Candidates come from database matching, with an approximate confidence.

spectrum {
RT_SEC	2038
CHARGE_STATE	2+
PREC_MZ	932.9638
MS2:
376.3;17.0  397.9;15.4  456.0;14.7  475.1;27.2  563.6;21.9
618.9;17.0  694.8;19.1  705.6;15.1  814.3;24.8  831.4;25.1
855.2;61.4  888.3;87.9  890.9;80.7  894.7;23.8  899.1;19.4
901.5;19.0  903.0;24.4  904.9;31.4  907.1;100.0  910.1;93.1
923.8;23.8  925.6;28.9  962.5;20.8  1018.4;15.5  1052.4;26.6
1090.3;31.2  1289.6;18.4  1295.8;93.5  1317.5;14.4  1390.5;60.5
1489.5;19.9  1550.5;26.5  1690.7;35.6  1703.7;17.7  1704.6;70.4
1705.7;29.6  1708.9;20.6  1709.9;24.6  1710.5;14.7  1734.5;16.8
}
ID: (+304.21)-AVTEQGAELS(+27.99)NEER
ID confidence: moderate
Measured neutral mass: 1863.913 Da
Assigned peaks: 1289.6: y11; 1390.5: y12; 1489.5: y13; 376.3: b1; 475.1: b2; 705.6: b4; 1090.3: b8; 1690.7: b13; 923.8: p-H2O++

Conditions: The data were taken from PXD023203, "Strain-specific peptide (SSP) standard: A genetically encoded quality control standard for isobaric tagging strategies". This one is from Mus musculus. Sample details: material: liver; mixed channels: liver from 8 mouse strains (129S1/SvImJ, A/J, C57BL/6J, CAST/EiJ, NOD/ShiLtJ, NZO/HlLtJ, PWK/PhJ, WSB/EiJ). Cleavage enzyme: trypsin. The spectra come from Orbitrap Eclipse, and fragmentation was by CID. Fragments were measured at unit resolution, so match them within 0.5 m/z.